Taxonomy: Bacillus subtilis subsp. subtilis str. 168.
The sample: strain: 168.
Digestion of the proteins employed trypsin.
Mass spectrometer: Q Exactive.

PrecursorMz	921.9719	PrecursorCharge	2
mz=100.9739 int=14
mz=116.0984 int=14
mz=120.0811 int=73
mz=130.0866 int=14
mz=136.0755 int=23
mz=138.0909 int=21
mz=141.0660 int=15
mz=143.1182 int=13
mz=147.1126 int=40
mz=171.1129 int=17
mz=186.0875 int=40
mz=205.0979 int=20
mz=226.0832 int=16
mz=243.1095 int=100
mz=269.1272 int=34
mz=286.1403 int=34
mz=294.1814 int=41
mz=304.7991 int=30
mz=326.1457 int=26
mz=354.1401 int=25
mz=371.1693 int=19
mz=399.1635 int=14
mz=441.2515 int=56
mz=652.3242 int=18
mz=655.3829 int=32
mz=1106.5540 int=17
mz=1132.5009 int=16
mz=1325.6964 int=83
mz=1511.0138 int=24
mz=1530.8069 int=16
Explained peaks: y1 at 147.1126 | y2 at 294.1814 | y3 at 441.2515 | y5 at 655.3829 | y12 at 1325.6964 | b2 at 186.0875 | b3 at 243.1095 | b5 at 371.1693 | y1-NH3 at 130.0866 | b3-NH3 at 226.0832 | b5-NH3 at 354.1401 | int GF at 205.0979 | imm(F) at 120.0811
Top candidate: ANGAGFGADTNIVTIFFK
Match confidence: fairly confident
Mods: none; Chemical formula: C85H127N21O25; Calculated mass: 1841.9312 Da; Precursor error: -1.1 ppm; Share of listed intensity explained: 62%; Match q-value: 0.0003; Observed mass: 1841.929 Da; Order not shown by the fragments: A1-N2, A4-G5, G7-V13, T14-I15